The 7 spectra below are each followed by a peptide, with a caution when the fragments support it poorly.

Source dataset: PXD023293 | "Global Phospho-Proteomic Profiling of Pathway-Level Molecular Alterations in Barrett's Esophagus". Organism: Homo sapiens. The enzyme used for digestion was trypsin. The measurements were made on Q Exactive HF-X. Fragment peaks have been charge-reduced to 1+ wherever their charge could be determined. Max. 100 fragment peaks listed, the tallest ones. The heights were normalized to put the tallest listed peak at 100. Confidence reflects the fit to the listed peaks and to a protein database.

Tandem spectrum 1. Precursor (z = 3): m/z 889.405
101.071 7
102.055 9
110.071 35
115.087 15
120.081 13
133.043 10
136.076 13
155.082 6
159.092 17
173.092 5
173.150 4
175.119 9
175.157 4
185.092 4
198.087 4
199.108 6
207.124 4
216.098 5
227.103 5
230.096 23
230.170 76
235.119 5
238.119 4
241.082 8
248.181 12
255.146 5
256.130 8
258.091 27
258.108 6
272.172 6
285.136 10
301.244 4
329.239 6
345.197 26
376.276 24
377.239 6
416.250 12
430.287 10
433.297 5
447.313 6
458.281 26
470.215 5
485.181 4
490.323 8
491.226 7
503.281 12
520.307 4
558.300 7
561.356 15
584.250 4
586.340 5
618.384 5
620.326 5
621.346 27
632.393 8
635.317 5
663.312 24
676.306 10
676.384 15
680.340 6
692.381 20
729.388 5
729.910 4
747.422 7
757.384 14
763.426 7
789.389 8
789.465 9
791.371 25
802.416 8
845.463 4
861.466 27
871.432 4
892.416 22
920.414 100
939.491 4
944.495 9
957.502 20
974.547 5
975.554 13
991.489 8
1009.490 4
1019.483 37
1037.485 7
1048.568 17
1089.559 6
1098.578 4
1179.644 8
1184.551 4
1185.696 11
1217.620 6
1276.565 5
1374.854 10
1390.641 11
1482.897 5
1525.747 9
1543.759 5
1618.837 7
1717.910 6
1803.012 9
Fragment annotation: y4 491.226, y7 +GGA 676.306, y8 +L 789.389, y14 1390.641, b1 +[TMT6plex]-W 416.250, b2 +S 503.281, b3 +C[Carbamidomethyl] 663.312, b4 +Q 791.371, b5 +E 920.414, b6 +V 1019.483, b8 +PC[Carbamidomethyl] 1276.565, y1-H2O 102.055, a3 635.317, a5 892.416, a6 991.489, internal PGT-H2O 238.119, internal PGT 256.130, imm. Q 101.071, imm. H 110.071, imm. F 120.081, imm. C(cam) 133.043, imm. W 159.092, whole tag 230.170
Top candidate: [TMT6plex]-WSC[Carbamidomethyl]QEVPC[Carbamidomethyl]PGTC[Carbamidomethyl]SVLGGAHFST [probable, 90%]
Modified residues: a TMT 6/10/11-plex tag on the N-terminus, carbamidomethylation on C3, carbamidomethylation on C8 and carbamidomethylation on C12
Cleavages seen: 10 of 21
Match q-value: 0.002
Protein: Mucin-5AC (MUC5AC, P98088)
Protein positions: 423-444
Termini: one end was not made by the enzyme

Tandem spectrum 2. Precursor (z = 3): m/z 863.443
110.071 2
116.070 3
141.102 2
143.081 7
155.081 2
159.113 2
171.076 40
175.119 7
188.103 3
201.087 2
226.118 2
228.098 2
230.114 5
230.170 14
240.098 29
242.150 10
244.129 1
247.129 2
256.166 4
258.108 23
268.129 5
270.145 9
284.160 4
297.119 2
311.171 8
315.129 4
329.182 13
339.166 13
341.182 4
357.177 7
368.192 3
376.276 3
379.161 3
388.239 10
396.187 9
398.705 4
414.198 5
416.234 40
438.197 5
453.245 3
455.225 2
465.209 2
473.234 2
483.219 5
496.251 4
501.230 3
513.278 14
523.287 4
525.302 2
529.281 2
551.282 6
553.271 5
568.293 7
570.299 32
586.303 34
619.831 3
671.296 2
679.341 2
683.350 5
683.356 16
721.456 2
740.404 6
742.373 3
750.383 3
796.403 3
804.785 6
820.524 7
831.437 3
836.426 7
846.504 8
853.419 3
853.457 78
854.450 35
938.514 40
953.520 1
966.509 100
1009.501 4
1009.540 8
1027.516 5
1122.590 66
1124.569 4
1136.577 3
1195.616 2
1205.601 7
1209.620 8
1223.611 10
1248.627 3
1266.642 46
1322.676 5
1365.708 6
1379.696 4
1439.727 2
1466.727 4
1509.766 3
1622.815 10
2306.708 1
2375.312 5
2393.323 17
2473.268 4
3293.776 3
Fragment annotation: y1 +R 175.119, y5 513.278, y6 +G 570.299, y8 +GI 740.404, y9 +P[Oxidation] 853.457, y11 +GV 1009.540, y12 +P[Oxidation] 1122.590, y13 +S 1209.620, y14 +G 1266.642, y15 +V 1365.708, y17 +GS 1509.766, y18 +P[Oxidation] 1622.815, b2 +[TMT6plex]-GE 416.234, b3 +P[Oxidation] 529.281, b4 +G 586.303, b5 +P 683.356, b6 +P[Oxidation] 796.403, b7 +G 853.419, b8 +L 966.509, b10 +P[Oxidation]G 1136.577, b11 +S 1223.611, b12 +V 1322.676, b13 +G 1379.696, b14 +S 1466.727, y5-NH3 496.251, y6-NH3 553.271, y9-NH3 836.426, y14-H2O 1248.627, b4-H2O 568.293, b11-H2O 1205.601, a2 388.239, a8 938.514, a11 1195.616, internal P[Oxidation]G-CO 143.081, internal GP 155.081, internal P[Oxidation]G 171.076, internal SP[Oxidation] 201.087, internal GSV-H2O 226.118, internal P[Oxidation]GS-H2O 240.098, internal GSV 244.129, internal P[Oxidation]GS 258.108, internal P[Oxidation]GP 268.129, internal P[Oxidation]GV 270.145, internal P[Oxidation]GL 284.160, internal GSP[Oxidation]G 315.129, internal PP[Oxidation]GA 339.166, internal GLP[Oxidation]G 341.182, internal P[Oxidation]GSV 357.177, internal P[Oxidation]GSVG 414.198, internal P[Oxidation]GPP[Oxidation]G 438.197, internal P[Oxidation]GSVGS 501.230, internal P[Oxidation]GPP[Oxidation]GL 551.282, whole tag 230.170
Top candidate: [TMT6plex]-GEP[Oxidation]GPP[Oxidation]GLP[Oxidation]GSVGSP[Oxidation]GVP[Oxidation]GIGPP[Oxidation]GAR [likely, 70%]

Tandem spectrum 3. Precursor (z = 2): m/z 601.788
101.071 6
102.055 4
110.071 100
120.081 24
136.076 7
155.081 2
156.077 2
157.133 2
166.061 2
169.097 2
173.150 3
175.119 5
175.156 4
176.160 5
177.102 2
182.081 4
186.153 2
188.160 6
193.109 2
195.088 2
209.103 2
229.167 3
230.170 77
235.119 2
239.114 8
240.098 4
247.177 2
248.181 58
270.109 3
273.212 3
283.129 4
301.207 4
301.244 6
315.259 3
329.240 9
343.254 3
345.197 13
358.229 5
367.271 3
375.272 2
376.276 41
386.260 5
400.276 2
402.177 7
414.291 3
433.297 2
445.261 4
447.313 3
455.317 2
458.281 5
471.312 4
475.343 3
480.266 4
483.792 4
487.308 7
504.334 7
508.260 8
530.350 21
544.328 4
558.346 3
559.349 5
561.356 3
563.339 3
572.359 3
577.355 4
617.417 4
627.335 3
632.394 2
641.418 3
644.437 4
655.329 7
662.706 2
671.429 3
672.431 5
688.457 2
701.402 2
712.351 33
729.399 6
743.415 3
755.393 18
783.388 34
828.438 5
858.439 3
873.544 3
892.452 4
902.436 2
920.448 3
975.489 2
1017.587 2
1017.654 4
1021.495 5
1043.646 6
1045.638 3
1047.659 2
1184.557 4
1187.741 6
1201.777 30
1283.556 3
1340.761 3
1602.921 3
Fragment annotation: y1 +Y 182.081, y2 +T 283.129, b1 +[TMT6plex]-D 345.197, b2 +Y 508.260, b3 +F 655.329, b4 +G 712.351, b5 +A 783.388, b6 +H 920.448, b7 +T 1021.495, y3-H2O 402.177, b6-H2O 902.436, a2 480.266, a3 627.335, a5 755.393, a6 892.452, imm. H 110.071, imm. F 120.081, imm. Y 136.076, whole tag 230.170
Top candidate: [TMT6plex]-DYFGAHTY [confident, 99%]
Modified residues: a TMT 6/10/11-plex tag on the N-terminus
Cleavages seen: 7 of 7
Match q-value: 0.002
Protein: 6-phosphogluconate dehydrogenase, decarboxylating (PGD, P52209)
Protein positions: 448-455
Termini: one end was not made by the enzyme

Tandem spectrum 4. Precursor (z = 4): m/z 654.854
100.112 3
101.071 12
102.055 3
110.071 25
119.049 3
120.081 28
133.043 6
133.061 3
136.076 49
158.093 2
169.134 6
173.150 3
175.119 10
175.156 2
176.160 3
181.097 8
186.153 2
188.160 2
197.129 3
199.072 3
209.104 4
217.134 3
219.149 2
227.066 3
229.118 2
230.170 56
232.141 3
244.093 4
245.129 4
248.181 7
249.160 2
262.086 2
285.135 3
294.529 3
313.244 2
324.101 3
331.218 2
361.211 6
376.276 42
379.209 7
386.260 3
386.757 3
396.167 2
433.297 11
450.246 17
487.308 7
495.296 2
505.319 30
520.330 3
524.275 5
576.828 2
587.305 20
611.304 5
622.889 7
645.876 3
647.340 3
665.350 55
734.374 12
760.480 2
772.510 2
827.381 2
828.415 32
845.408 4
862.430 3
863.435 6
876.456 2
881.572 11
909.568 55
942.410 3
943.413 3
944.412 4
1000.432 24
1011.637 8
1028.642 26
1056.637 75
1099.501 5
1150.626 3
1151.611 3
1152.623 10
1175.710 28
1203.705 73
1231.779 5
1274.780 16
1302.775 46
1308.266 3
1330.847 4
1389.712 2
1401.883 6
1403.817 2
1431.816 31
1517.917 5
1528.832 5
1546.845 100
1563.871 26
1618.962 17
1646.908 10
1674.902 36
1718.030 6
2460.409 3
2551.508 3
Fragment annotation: y1 +K[TMT6plex] 376.276, y2 +E 505.319, y3 +C[Carbamidomethyl] 665.350, y4 +Y 828.415, b3 +[TMT6plex]-QK[TMT6plex]G 772.510, b3^2+ 386.757, b4 +H 909.568, b5 +F 1056.637, b6 +F 1203.705, b7 +V 1302.775, b8 +E 1431.816, b9 +D 1546.845, b10 +Q 1674.902, y2-H2O 487.308, y3-H2O 647.340, y11-NH3^2+ 845.408, b9-H2O 1528.832, a4 881.572, a5 1028.642, a6 1175.710, a7 1274.780, a8 1403.817, a10 1646.908, internal VE 229.118, internal DQ 244.093, internal HF 285.135, internal YC[Carbamidomethyl] 324.101, imm. Q 101.071, imm. E 102.055, imm. H 110.071, imm. F 120.081, imm. C(cam) 133.043, imm. Y 136.076, whole tag 230.170
Top candidate: [TMT6plex]-QK[TMT6plex]GHFFVEDQIYC[Carbamidomethyl]EK[TMT6plex] via the M+1 peak [confident, 99%]
Modified residues: a TMT 6/10/11-plex tag on the N-terminus, a TMT 6/10/11-plex tag on K2, carbamidomethylation on C13 and a TMT 6/10/11-plex tag on K15
Cleavages seen: 12 of 14
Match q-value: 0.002
Protein: PDZ and LIM domain protein 1 (PDLIM1, O00151)
Protein positions: 295-309

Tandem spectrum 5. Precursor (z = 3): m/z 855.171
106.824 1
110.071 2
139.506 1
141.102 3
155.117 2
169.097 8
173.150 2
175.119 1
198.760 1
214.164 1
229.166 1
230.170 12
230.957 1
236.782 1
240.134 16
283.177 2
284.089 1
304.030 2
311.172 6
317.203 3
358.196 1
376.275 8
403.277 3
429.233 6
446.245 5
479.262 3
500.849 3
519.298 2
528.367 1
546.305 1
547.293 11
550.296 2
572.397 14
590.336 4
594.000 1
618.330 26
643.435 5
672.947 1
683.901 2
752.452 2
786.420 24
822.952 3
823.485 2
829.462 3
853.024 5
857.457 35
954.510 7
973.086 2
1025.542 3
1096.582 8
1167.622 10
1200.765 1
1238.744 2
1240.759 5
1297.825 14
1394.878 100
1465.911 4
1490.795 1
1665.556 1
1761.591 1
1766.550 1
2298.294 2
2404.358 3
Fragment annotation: y1 +K[TMT6plex] 376.275, y3 +PV 572.397, y4 +A 643.435, y5^2+ +K[TMT6plex] 500.849, y7 +AE 1200.765, y8 +P 1297.825, y9 +P 1394.878, y10 +A 1465.911, y13^2+ +PAA 853.024, b1 +[TMT6plex]-S 317.203, b2 +E 446.245, b3 +T 547.293, b4 +A 618.330, b6 +PA 786.420, b7 +A 857.457, b8 +P 954.510, b9 +A 1025.542, b10 +A 1096.582, b11 +A 1167.622, a3 519.298, a4 590.336, a7 829.462, internal AP-CO 141.102, internal AP 169.097, internal APA 240.134, internal APAA 311.172, internal PAAPAA 479.262, internal PPAEK[TMT6plex] 752.452, internal PPAEK[TMT6plex]A 823.485, whole tag 230.170
Top candidate: [TMT6plex]-SETAPAAPAAAPPAEK[TMT6plex]APVK[TMT6plex] via the M+2 peak [confident, 99%]
Modified residues: a TMT 6/10/11-plex tag on the N-terminus, a TMT 6/10/11-plex tag on K16 and a TMT 6/10/11-plex tag on K20
Cleavages seen: 16 of 19
Protein: Histone H1.2 (H1-2, P16403)
Protein positions: 2-21

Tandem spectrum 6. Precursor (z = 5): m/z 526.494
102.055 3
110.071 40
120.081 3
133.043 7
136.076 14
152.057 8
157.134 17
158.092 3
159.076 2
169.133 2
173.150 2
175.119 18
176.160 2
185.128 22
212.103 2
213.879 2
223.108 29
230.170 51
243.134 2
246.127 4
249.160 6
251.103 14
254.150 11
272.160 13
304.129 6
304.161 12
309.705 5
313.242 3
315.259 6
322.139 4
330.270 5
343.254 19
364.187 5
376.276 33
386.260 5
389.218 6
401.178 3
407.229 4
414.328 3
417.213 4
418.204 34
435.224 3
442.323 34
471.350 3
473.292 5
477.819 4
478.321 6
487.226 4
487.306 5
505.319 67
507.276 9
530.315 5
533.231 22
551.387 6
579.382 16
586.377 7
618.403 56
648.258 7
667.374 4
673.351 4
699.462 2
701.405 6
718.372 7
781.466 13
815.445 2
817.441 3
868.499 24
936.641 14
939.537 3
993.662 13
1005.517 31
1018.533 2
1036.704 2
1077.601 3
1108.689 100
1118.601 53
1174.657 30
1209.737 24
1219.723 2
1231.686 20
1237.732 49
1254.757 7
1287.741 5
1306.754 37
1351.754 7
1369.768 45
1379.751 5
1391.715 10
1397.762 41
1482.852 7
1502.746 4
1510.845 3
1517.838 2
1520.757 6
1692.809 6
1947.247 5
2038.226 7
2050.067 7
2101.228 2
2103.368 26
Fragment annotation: y1 +R 175.119, y2 +E 304.161, y3 +N 418.204, y4 +N[Deamidated] 533.231, y5 +D 648.258, y6 +K[TMT6plex] 1005.517, y7 +L 1118.601, y8 +I 1231.686, y9 +C[Carbamidomethyl] 1391.715, y10 +E 1520.757, y12 +GD 1692.809, y13 +K[TMT6plex] 2050.067, b1 +[TMT6plex]-I 343.254, b2 +V 442.323, b3 +H 579.382, b4 +K[TMT6plex] 936.641, b5 +G 993.662, b6 +D 1108.689, b7 +E 1237.732, b8 +C[Carbamidomethyl] 1397.762, b9 +I 1510.845, y1-NH3 158.092, y3-NH3 401.178, y10-H2O 1502.746, b7-H2O 1219.723, b8-H2O 1379.751, a1 315.259, a2 414.328, a3 551.387, a7 1209.737, a8 1369.768, a9 1482.852, internal LK[TMT6plex] 471.350, internal K[TMT6plex]D 473.292, internal K[TMT6plex]GD 530.315, internal LK[TMT6plex]D 586.377, internal HK[TMT6plex]GD 667.374, internal ILK[TMT6plex]D 699.462, internal LK[TMT6plex]DN[Deamidated] 701.405, imm. E 102.055, imm. H 110.071, imm. C(cam) 133.043, whole tag 230.170
Top candidate: [TMT6plex]-IVHK[TMT6plex]GDEC[Carbamidomethyl]ILK[TMT6plex]DN[Deamidated]NER [confident, 98%]
Modified residues: a TMT 6/10/11-plex tag on the N-terminus, a TMT 6/10/11-plex tag on K4, carbamidomethylation on C8, a TMT 6/10/11-plex tag on K11 and deamidation on N13
Cleavages seen: 15 of 15
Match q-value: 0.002
Protein: Desmoplakin (DSP, P15924)
Protein positions: 475-490

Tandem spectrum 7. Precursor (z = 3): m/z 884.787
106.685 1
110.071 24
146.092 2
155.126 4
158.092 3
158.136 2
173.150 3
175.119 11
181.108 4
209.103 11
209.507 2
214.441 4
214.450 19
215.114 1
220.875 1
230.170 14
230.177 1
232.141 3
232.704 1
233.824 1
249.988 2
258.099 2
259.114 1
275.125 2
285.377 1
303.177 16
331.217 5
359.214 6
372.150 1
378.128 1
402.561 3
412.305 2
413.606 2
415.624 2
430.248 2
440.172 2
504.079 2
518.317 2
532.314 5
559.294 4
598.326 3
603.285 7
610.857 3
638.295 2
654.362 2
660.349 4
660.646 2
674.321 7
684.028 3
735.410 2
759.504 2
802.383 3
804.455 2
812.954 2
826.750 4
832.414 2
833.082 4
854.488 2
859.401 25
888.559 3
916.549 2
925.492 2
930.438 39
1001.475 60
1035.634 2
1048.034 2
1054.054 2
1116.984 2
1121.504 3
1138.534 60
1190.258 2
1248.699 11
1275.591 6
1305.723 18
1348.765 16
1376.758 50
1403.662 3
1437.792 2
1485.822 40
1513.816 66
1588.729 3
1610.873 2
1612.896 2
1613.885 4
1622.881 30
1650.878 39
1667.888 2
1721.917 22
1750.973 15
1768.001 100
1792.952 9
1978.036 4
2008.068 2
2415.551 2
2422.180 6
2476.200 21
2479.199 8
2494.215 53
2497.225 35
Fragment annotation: y1 +R 175.119, y2 +G 232.141, y3 +A 303.177, y6 +GNE 603.285, y7 +A 674.321, y8 +Q 802.383, y9 +G 859.401, y10 +A 930.438, y11 +A 1001.475, y12 +H 1138.534, y13 +H 1275.591, y13^2+ 638.295, y15 +GA 1403.662, y17 +GQ 1588.729, b1 +[TMT6plex]-E 359.214, b2 +A 430.248, b3 +E 559.294, b4 +K[TMT6plex] 916.549, b5^2+ +F 532.314, b7 +GQ 1248.699, b8 +G 1305.723, b9 +A 1376.758, b10 +H 1513.816, b11 +H 1650.878, b12 +A 1721.917, b13 +A 1792.952, b14^2+ +G 925.492, b15 +Q 1978.036, y1-NH3 158.092, y2-NH3 215.114, y12-NH3 1121.504, a1 331.217, a4 888.559, a9 1348.765, a10 1485.822, a11 1622.881, internal AH-CO 181.108, internal AH 209.103, internal HH 275.125, internal AGNE 372.150, imm. H 110.071, whole tag 230.170
Top candidate: [TMT6plex]-EAEK[TMT6plex]FGQGAHHAAGQAGNEAGR via the M+1 peak [confident, 99%]
Modified residues: a TMT 6/10/11-plex tag on the N-terminus and a TMT 6/10/11-plex tag on K4
Cleavages seen: 18 of 21
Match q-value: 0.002
Protein: Suprabasin (SBSN, Q6UWP8)